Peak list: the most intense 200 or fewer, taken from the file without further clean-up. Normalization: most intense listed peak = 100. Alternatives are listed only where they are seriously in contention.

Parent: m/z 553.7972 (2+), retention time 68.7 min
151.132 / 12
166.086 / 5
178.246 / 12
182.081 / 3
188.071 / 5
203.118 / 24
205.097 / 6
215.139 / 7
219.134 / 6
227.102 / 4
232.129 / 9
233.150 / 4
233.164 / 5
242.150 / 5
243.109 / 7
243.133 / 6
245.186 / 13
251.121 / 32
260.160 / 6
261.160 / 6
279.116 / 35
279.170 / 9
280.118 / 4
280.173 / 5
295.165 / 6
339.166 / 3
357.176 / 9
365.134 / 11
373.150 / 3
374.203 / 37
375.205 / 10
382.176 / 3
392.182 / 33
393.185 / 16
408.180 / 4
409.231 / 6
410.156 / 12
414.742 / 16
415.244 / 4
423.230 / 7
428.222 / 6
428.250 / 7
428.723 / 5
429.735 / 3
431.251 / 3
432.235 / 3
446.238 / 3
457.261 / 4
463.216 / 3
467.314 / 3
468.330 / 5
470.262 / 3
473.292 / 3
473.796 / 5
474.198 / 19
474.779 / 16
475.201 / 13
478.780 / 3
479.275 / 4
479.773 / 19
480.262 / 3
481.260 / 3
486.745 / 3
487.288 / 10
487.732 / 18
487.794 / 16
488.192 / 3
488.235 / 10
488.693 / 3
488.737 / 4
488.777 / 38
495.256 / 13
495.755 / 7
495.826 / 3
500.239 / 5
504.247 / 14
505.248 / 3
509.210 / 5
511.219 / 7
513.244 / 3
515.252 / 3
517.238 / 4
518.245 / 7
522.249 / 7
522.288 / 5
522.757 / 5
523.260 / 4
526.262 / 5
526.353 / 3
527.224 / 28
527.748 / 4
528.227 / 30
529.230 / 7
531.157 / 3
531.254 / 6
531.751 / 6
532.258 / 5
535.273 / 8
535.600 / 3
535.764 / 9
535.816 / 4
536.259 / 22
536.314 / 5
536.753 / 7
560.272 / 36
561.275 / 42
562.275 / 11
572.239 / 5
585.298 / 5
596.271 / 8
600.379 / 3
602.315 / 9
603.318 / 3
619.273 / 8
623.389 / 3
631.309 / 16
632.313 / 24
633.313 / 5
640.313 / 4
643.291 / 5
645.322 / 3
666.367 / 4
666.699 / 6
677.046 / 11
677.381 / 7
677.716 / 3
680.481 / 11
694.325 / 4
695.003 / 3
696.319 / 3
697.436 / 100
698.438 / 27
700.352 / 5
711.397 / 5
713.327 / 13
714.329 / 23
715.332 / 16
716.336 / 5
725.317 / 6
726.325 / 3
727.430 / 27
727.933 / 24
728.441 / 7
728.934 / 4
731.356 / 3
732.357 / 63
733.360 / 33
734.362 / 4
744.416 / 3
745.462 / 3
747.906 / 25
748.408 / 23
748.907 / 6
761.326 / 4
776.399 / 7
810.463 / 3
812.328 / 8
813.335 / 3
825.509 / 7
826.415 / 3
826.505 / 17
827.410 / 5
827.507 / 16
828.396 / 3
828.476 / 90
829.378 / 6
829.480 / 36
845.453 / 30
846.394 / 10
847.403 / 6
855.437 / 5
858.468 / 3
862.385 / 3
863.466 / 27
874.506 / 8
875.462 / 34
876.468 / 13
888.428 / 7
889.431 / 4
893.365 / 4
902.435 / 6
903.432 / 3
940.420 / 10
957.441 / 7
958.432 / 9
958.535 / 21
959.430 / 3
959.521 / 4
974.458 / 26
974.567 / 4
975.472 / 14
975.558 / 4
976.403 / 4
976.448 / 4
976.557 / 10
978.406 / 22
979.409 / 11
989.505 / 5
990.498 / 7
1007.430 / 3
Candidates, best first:
1. FMMPRIVNV: near certain
Modified residues: none
Molecular formula: C50H83N13O11S2
Error: +2.0 ppm
Share of listed intensity explained: 22%
Bonds covered: 7 of 8
Neutral mass: 1105.580 Da
Stretches of unproven order: R5-I6
Annotated peaks:
- 697.436: y6
- 828.476: y7
- 829.480: y7 iso1
- 279.116: b2
- 875.462: b7
- 251.121: a2
- 698.438: y6 iso1
- 414.742: y7^2
- 876.468: b7 iso1
- 495.256: b8^2
- 410.156: b3
- 232.129: y2
- 495.755: b8^2 iso1
- 776.399: b6
- 989.505: b8
- 959.521: y8
- 280.118: b2 iso1
- 415.244: y7^2 iso1
- 480.262: y8^2
- 600.379: y5
- 486.745: b8-NH3^2

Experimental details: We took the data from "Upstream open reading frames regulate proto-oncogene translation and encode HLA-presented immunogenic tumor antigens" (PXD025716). The material is from Homo sapiens. Experimental condition: material: CD34-enriched hematopoietic progenitor cells from mobilized blood; clinical group: benign (no hematological malignancy); extract: HLA class I peptides (W6/32 immunoaffinity); method: nano-LC-MS/MS, Orbitrap Fusion Lumos, CID, positive. Protease treatment was omitted before the peptides were measured. These are CID spectra.